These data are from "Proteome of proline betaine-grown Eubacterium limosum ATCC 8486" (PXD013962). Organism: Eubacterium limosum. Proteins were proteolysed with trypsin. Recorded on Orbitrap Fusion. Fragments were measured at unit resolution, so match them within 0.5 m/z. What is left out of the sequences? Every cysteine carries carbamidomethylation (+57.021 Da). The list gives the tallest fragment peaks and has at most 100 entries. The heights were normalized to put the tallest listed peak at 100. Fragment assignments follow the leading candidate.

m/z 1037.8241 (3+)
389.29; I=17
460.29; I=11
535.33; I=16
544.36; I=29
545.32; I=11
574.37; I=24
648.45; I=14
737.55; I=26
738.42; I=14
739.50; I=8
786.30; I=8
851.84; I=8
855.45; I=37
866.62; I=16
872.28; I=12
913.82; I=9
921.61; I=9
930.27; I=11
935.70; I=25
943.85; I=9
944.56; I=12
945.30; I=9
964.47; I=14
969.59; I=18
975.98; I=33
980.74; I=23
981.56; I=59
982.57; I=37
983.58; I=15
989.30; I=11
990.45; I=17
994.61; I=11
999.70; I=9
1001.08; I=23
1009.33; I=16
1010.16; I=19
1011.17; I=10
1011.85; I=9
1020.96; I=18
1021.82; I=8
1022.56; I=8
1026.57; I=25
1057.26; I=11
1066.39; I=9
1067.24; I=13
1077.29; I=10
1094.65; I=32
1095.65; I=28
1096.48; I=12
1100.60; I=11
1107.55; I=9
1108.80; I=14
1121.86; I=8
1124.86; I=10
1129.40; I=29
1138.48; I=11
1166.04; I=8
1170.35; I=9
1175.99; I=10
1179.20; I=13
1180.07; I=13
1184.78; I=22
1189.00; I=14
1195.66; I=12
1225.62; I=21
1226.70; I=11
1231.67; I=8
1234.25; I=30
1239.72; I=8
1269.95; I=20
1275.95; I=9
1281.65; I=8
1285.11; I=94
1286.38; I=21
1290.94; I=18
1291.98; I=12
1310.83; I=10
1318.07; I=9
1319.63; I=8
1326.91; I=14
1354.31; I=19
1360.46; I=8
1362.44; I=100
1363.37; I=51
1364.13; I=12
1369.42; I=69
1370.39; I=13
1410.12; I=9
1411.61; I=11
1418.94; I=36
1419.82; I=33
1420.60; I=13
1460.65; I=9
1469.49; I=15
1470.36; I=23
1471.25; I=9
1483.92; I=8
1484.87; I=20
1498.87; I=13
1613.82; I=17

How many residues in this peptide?
The peptide is 27 residues long.

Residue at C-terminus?
Arginine, symbol R.

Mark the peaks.
389.29 → y3
460.29 → y4
544.36 → b5
545.32 → b5 iso1
574.37 → y5
737.55 → y6
855.45 → b8
866.62 → y7
872.28 → y14²⁺
964.47 → y8-NH3 or y16²⁺
969.59 → b9
981.56 → y8
982.57 → y8 iso1
1057.26 → b19-H2O²⁺
1094.65 → y9
1095.65 → y9 iso1
1129.40 → y19²⁺
1225.62 → y10
1226.70 → y10 iso1
1326.91 → b23²⁺
1360.46 → y24-NH3²⁺
1362.44 → b24²⁺
1411.61 → y11
1418.94 → b25²⁺
1469.49 → b26²⁺
1498.87 → y12
1613.82 → b15

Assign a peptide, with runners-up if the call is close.
FDIPAPDVNTNGQIMSWMIDEYNAITR
Confidence in the match: high, 99%